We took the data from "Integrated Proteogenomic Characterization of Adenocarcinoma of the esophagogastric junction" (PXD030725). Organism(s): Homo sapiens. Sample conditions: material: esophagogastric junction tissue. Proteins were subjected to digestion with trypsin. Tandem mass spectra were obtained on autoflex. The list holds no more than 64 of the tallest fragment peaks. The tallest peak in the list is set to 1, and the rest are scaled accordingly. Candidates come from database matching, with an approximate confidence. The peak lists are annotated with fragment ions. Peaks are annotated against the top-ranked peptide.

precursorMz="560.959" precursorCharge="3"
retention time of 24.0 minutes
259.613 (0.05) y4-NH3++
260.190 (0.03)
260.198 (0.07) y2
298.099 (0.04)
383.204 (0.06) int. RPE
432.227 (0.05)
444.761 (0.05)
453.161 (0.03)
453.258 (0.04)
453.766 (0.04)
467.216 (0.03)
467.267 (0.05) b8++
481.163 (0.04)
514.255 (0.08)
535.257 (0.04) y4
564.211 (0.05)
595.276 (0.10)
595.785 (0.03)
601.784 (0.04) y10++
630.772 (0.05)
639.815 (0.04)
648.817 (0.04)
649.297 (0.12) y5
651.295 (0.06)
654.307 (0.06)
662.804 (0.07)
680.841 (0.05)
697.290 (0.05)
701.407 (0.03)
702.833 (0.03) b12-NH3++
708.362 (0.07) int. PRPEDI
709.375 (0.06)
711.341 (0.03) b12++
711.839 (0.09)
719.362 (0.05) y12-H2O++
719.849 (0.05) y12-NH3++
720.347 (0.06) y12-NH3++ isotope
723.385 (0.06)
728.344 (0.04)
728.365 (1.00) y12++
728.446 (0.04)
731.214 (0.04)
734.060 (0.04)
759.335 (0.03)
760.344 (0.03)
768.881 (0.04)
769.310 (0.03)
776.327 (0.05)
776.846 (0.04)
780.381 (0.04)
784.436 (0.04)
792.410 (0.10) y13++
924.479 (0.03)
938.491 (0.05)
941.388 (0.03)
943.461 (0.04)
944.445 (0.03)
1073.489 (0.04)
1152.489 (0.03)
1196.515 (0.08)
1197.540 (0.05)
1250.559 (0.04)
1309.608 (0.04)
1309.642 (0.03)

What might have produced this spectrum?
PKPRPEDIVNC[+57.0215]DLK, probability 99%